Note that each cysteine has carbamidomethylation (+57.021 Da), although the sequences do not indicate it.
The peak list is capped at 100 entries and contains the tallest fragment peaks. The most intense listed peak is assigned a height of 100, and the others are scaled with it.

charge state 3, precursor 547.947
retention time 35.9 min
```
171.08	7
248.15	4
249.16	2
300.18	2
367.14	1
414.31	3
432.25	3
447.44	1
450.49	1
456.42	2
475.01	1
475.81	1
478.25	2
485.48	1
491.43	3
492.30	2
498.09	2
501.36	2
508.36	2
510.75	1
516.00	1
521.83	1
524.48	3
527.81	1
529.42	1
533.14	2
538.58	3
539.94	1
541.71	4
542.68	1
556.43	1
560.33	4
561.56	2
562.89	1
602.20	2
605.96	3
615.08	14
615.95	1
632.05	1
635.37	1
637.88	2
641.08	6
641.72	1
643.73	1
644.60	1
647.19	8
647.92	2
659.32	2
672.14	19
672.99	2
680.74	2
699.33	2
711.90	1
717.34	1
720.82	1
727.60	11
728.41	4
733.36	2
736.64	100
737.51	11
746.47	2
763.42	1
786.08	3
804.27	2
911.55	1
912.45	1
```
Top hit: AVENPTHFSVQGIDK
Estimated probability: 99%
Mods: none; Formula: C72H112N20O24; Monoisotopic mass: 1640.8158 Da; Share of listed intensity explained: 59%; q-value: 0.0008; Source protein: Large ribosomal subunit protein uL6 (rplF, U1G9S0); Position in protein: 126-140; Measured neutral mass: 1640.819 Da; Cleavage: one end was not made by the enzyme
Assignments:
mz,ion
432.25,y4
560.33,y5
659.32,y6
615.08,y11(2+)
672.14,y12(2+)
736.64,y13(2+)
786.08,y14(2+)
171.08,b2
300.18,b3
541.71,b10(2+)
727.60,y13-H2O(2+)

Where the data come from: The sample under study is from Cutibacterium granulosum DSM 20700. Protease: trypsin. How were the spectra acquired? On Orbitrap Fusion Lumos, using CID. Low-resolution MS/MS; allow 0.5 m/z on fragment masses.